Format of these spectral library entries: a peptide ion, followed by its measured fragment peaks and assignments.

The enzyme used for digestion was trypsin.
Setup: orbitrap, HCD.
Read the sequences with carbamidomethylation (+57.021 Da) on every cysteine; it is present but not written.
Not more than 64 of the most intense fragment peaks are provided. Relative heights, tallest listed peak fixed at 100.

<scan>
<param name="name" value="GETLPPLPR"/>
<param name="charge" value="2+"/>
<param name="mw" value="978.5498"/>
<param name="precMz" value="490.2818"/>
<mass>141.066 159.077 169.133 175.119 187.071 187.108 187.144 215.139 226.460 241.658 242.113 243.096 244.093 252.098 255.144 270.108 272.172 288.119 290.184 308.197 337.187 338.173 355.197 373.207 383.193 401.985 419.995 423.260 482.308 519.330 562.333 579.361 692.445 793.492</mass>
<rel>3 6 2 1 17 1 5 2 1 2 1 2 1 1 2 23 3 24 32 2 1 1 9 2 5 1 1 2 16 1 4 100 5 9</rel>
<ion>"" "a2" "" "y1" "b2" "" "int. TL-CO" "int. TL" "" "y4++" "" "" "" "" "y2-NH3" "b3-H2O" "y2" "b3" "y5++" "int. LPP" "" "" "" "" "b4-H2O" "" "" "" "y4" "" "y5-NH3" "y5" "y6" "y7"</ion>
</scan>
ID confidence: near certain, 99%

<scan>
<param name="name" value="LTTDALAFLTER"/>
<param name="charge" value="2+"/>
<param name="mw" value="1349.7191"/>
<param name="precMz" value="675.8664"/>
<mass>120.081 125.107 129.104 136.076 138.683 159.091 175.120 185.092 187.144 190.012 195.354 197.129 215.140 221.582 226.449 241.405 270.111 288.120 328.047 484.232 517.601 665.363 706.938 736.399 849.485 920.525 1035.544 1136.597 1137.581</mass>
<rel>26 24 27 30 21 54 36 30 56 24 25 23 46 22 71 22 25 35 22 34 24 51 24 100 81 43 82 84 41</rel>
<ion>"immonium F" "" "" "" "" "" "y1" "" "a2" "" "" "b2-H2O" "b2" "" "" "" "int. TDA-H2O" "int. TDA" "" "" "" "y5" "" "y6" "y7" "y8" "y9" "y10" ""</ion>
</scan>
ID confidence: near certain, 99%

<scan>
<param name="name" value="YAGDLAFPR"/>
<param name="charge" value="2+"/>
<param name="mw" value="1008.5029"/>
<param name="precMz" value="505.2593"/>
<mass>120.081 126.699 129.102 136.076 139.869 143.117 149.045 150.045 154.729 167.056 169.097 207.113 221.086 226.458 235.108 272.172 281.051 299.062 301.060 346.977 361.027 400.983 417.033 418.996 419.238 420.713 490.276 603.361 775.405 809.553 846.451 1012.436</mass>
<rel>18 7 8 88 7 6 48 7 7 31 11 61 11 26 23 12 9 26 33 18 12 93 21 100 10 7 18 32 65 8 42 8</rel>
<ion>"immonium F" "" "" "immonium Y" "" "" "" "" "" "" "" "a2" "" "" "b2" "y2" "" "" "" "" "" "" "" "" "y3" "" "y4" "y5" "y7" "" "y8" ""</ion>
</scan>
ID confidence: near certain, 99%

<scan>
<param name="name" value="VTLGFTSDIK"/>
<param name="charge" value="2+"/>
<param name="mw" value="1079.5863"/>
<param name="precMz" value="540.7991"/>
<mass>120.081 128.107 129.102 130.086 133.086 139.087 147.113 149.045 151.043 155.118 167.055 169.054 173.128 183.114 187.145 201.123 210.124 215.141 226.156 226.452 229.735 238.118 238.146 244.165 253.531 260.196 282.056 282.179 283.051 284.049 285.048 296.199 299.062 300.063 301.060 302.059 303.059 346.973 361.028 363.026 417.034 419.034 437.162 462.254 472.194 490.197 497.299 507.103 529.823 531.804 563.301 597.053 621.289 629.376 630.357 710.372 755.271 767.395 780.419 843.502 880.481 951.393 981.526 1097.133</mass>
<rel>11 19 19 6 8 6 9 9 8 7 8 10 45 15 17 31 7 6 8 26 6 100 8 66 5 15 6 7 12 11 7 7 12 13 57 27 31 7 7 10 12 40 6 9 6 6 9 6 6 8 12 5 10 13 7 11 6 58 14 75 53 18 20 6</rel>
<ion>"immonium F" "" "y1-H2O" "y1-NH3" "" "" "y1" "" "" "" "" "" "a2" "b2-H2O" "" "b2" "" "" "" "" "" "" "" "" "" "y2" "" "" "" "" "" "b3-H2O" "" "" "" "" "" "" "" "" "" "" "" "y4" "" "" "" "" "" "" "y5" "" "" "" "" "y6" "" "y7" "" "" "y8" "" "y9" ""</ion>
</scan>
ID confidence: near certain, 99%

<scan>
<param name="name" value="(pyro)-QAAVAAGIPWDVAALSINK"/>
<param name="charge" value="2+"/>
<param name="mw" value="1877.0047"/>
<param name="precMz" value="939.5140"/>
<mass>120.081 122.546 129.103 130.066 130.086 133.061 136.076 143.118 146.093 147.077 147.113 157.060 159.092 159.830 173.128 175.072 185.166 204.098 214.083 226.117 226.451 226.485 228.133 230.114 233.129 239.114 242.151 261.157 285.192 301.121 325.187 340.163 341.146 353.182 372.190 374.237 417.448 424.220 461.273 495.257 552.279 569.269 574.357 607.327 640.308 645.395 716.437 749.361 753.396 822.412 840.424 916.410 1213.660 1383.757 1454.803 1525.839</mass>
<rel>4 4 6 7 5 10 16 7 4 7 4 4 17 4 4 7 5 7 7 4 14 6 4 5 3 4 6 10 8 5 21 7 6 44 3 4 3 56 6 39 59 6 5 5 10 7 8 5 10 9 6 3 100 14 7 5</rel>
<ion>"" "" "y1-H2O" "" "y1-NH3" "" "" "" "" "" "y1" "" "immonium W" "" "" "" "" "" "" "a3" "" "" "int. IN" "" "" "" "int. AAV" "y2" "" "" "a4" "" "" "b4" "" "y3" "" "b5" "y4" "b6" "b7" "int. PWDVA" "y5" "" "int. PWDVAA" "y6" "y7" "" "" "" "" "" "y11" "y13" "y14" "y15"</ion>
</scan>
ID confidence: near certain, 99%